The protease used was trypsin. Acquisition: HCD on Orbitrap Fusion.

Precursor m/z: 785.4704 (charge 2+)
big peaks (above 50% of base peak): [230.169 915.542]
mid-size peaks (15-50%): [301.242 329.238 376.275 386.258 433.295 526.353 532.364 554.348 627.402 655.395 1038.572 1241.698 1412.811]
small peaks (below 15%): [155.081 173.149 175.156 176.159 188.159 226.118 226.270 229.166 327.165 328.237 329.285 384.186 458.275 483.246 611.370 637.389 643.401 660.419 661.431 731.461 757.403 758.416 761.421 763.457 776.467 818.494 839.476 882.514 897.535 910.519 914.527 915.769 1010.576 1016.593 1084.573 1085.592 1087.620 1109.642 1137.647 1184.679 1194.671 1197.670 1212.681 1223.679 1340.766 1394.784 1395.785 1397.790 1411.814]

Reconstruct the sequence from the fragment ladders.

With m/z 785.4704 and charge 2+, the precursor has a neutral mass of 1568.926 Da.

y series, C-terminal residue first, counted from water plus a proton (19.018):
y1 376.275: +357.257 = K(+229.16)
y2 433.295: +57.020 = G
y3 532.364: +99.069 = V
y4 660.419: +128.055 = Q
y5 731.461: +71.042 = A
y6 818.494: +87.033 = S
y7 915.542: +97.048 = P
y8 1016.593: +101.051 = T
y9 1087.620: +71.027 = A
y10 1184.679: +97.059 = P
y11 1241.698: +57.019 = G
Difference between MH+ and the last y ion: 328.24 = V with the terminal +229.16

From a start of one proton (1.007), the b ions read from the N-terminal end:
b1 329.238: +328.231 = V with the terminal +229.16
b2 386.258: +57.020 = G
b4 554.348: +168.090 = possibly A + P
b5 655.395: +101.047 = T
b7 839.476: +184.081 = possibly P + S
b8 910.519: +71.043 = A
b9 1038.572: +128.053 = Q
b10 1137.647: +99.075 = V
b11 1194.671: +57.024 = G
The whole peptide (MH+ - H2O) lies 357.25 above the last b ion, matching K(+229.16)

The matched peptide reads [TMT6plex]-VGPATPSAQVGK[TMT6plex] and has a calculated mass of 1568.929 Da.

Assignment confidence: 99%
Ions assigned:
230.17 → cleaved tag
915.54 → y7
329.24 → b1
301.24 → a1
433.30 → y2
655.40 → b5
1241.70 → y11
386.26 → b2
554.35 → b4
532.36 → y3
627.40 → a5
1038.57 → b9
376.28 → y1
526.35 → a4
1184.68 → y10
1016.59 → y8
731.46 → y5
660.42 → y4
910.52 → b8
384.19 → int PSAQ
1137.65 → b10
818.49 → y6
839.48 → b7
1087.62 → y9
776.47 → p-H2O++
155.08 → int GP
1223.68 → y11-H2O
1194.67 → b11
226.12 → int GPA
897.54 → y7-H2O
643.40 → y4-NH3
327.17 → int GPAT
1010.58 → a9
637.39 → b5-H2O
1109.64 → a10
458.28 → y7++